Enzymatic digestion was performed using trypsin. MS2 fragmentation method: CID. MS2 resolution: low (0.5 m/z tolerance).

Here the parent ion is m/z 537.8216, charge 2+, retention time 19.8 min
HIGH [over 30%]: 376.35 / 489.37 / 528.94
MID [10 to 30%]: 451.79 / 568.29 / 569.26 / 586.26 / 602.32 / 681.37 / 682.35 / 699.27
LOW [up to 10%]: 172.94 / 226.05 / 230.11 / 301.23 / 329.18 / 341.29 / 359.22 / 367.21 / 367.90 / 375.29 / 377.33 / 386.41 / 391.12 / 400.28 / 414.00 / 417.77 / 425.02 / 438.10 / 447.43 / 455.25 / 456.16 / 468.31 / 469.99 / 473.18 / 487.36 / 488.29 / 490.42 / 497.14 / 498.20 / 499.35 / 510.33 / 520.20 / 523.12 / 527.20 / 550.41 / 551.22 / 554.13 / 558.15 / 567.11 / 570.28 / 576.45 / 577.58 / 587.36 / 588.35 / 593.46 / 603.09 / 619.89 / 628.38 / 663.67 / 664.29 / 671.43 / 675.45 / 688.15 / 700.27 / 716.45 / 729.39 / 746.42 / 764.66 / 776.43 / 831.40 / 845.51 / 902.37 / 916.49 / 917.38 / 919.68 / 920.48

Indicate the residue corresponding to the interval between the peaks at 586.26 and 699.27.
That is a gap of 113.01, so it matches leucine or isoleucine (L/I) (residue mass 113.08).

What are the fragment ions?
{"y1 +K[TMT6plex]": 376.35, "y2 +I": 489.37, "y3 +L": 602.32, "y4 +N": 716.45, "y5 +D": 831.40, "y6^2 +A": 451.79, "b5": 473.18, "b6 +L": 586.26, "b7 +I": 699.27, "b3-H2O": 226.05, "b5-H2O": 455.25, "b5-NH3": 456.16, "b6-H2O": 568.29, "b6-NH3": 569.26, "b7-H2O": 681.37, "b7-NH3": 682.35, "p-H2O^2": 528.94, "y1+i": 377.33, "y2+i": 490.42, "b6-NH3+i": 570.28, "b6+i": 587.36, "b7+i": 700.27}

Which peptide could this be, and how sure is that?
1) ATADNLIK[TMT6plex], probability 99%